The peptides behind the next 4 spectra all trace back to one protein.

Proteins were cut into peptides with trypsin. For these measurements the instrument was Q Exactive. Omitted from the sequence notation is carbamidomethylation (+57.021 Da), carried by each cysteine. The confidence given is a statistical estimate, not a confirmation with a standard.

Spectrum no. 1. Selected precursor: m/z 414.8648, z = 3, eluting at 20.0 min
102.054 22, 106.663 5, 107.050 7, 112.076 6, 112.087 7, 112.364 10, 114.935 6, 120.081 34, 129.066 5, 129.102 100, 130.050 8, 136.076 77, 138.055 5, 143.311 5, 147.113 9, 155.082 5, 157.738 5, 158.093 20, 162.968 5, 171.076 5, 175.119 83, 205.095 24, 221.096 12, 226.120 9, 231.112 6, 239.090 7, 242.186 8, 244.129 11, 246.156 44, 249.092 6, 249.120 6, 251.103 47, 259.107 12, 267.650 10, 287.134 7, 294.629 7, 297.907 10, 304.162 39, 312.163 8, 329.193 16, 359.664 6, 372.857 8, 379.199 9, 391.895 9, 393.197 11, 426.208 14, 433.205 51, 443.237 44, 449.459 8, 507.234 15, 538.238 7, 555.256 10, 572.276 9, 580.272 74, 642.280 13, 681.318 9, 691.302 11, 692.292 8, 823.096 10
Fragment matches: [(175.119, "y1"), (246.156, "y2"), (393.197, "y3"), (507.234, "y4"), (242.186, "b2"), (304.162, "b5^2+"), (158.093, "y1-NH3"), (329.193, "y3-CH4SO"), (443.237, "y4-CH4SO"), (572.276, "y5-CH4SO"), (102.054, "immonium E"), (112.087, "immonium R-NH3"), (136.076, "immonium Y")]
Possible sequences:
1. IKDYSENM(+15.99)AR: high

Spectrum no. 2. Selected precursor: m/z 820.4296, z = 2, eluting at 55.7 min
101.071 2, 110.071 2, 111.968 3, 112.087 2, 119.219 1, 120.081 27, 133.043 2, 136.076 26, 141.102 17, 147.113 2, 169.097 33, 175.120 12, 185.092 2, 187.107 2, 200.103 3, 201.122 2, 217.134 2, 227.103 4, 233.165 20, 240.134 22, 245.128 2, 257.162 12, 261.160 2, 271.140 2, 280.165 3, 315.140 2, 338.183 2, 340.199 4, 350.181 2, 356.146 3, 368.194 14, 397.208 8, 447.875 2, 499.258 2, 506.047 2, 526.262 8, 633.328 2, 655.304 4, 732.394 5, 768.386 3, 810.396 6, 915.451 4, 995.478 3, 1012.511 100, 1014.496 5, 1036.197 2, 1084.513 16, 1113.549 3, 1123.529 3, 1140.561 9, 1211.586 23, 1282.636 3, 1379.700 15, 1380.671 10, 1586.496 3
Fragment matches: [(175.120, "y1"), (338.183, "y2"), (526.262, "y4"), (655.304, "y5"), (768.386, "y6"), (915.451, "y7"), (1012.511, "y8"), (1140.561, "y9"), (1211.586, "y10"), (1282.636, "y11"), (1379.700, "y12"), (261.160, "b2"), (995.478, "y8-NH3"), (1123.529, "y9-NH3"), (340.199, "b3-H2O"), (233.165, "a2"), (141.102, "internal PA-CO"), (169.097, "internal PA"), (200.103, "internal AQ"), (217.134, "internal PF-CO"), (240.134, "internal PAA"), (245.128, "internal PF"), (271.140, "internal AAQ"), (368.194, "internal PAAQ"), (101.071, "immonium Q"), (112.087, "immonium R-NH3"), (120.081, "immonium F"), (136.076, "immonium Y")]
Possible sequences:
1. FIPAAQPFLETSYR: high

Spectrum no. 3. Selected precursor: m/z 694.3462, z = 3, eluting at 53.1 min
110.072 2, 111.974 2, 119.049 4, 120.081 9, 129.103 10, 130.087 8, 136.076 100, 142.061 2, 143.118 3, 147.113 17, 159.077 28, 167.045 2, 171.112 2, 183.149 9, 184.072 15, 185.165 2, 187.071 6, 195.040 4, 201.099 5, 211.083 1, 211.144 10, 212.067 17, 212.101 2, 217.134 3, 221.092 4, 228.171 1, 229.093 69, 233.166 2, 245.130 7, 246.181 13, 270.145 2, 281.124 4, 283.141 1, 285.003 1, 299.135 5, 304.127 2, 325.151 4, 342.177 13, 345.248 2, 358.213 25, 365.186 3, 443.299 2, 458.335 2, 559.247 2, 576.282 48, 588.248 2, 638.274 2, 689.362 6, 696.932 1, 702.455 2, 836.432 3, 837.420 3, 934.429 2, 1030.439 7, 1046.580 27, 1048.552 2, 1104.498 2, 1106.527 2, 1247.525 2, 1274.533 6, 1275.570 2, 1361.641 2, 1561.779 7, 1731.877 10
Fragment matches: [(147.113, "y1"), (246.181, "y2"), (345.248, "y3"), (458.335, "y4"), (702.455, "y6"), (1046.580, "y9"), (1561.779, "y13"), (1731.877, "y15"), (187.071, "b2"), (129.103, "y1-H2O"), (130.087, "y1-NH3"), (228.171, "y2-H2O"), (159.077, "a2"), (143.118, "internal GI-CO"), (171.112, "internal GI"), (217.134, "internal PF-CO"), (221.092, "internal YG"), (245.130, "internal PF"), (358.213, "internal PFL"), (120.081, "immonium F"), (136.076, "immonium Y")]
Possible sequences:
1. DAYGIDERDENTPFLVVK: high
Probable co-eluting peptide: NNIPIFIPNSMK, 2+, precursor 694.37. Ions: b2 229.093, b3 342.177, y3 365.186, y5 576.282, y6 689.362, y7 836.432

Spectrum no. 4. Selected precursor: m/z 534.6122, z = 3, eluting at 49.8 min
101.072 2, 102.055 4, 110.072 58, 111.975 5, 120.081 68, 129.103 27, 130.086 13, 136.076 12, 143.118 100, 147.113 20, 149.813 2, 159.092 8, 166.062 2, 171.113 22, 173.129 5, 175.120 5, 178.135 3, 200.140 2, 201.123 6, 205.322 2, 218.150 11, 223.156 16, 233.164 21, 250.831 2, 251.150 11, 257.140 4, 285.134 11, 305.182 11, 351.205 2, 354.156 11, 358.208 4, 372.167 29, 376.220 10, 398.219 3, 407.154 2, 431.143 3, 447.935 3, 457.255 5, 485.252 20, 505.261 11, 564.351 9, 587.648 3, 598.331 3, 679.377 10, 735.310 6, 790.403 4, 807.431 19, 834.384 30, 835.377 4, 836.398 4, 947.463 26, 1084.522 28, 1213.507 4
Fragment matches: [(147.113, "y1"), (218.150, "y2"), (305.182, "y3"), (376.220, "y4"), (505.261, "y5"), (735.310, "y7"), (834.384, "y8"), (947.463, "y9"), (1084.522, "y10"), (171.113, "b2"), (129.103, "y1-H2O"), (130.086, "y1-NH3"), (200.140, "y2-H2O"), (201.123, "y2-NH3"), (358.208, "y4-H2O"), (143.118, "a2"), (223.156, "internal HI-CO"), (251.150, "internal HI"), (257.140, "internal FH-CO"), (285.134, "internal FH"), (354.156, "internal SFH-H2O"), (372.167, "internal SFH"), (398.219, "internal FHI"), (431.143, "internal DDEA"), (485.252, "internal LSFH"), (102.055, "immonium E"), (110.072, "immonium H"), (120.081, "immonium F")]
Possible sequences:
1. GLLSFHIVDDEASAK: high

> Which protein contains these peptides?
Protein translocase subunit SecD (secD, S5ZWP1, Treponema pedis).

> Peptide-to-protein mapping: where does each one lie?
IKDYSENMAR (46-55), FIPAAQPFLETSYR (116-129), GLLSFHIVDDEASAK (233-247), DAYGIDERDENTPFLVVK (285-302).

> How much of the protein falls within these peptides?
57 out of 590 residues (10%).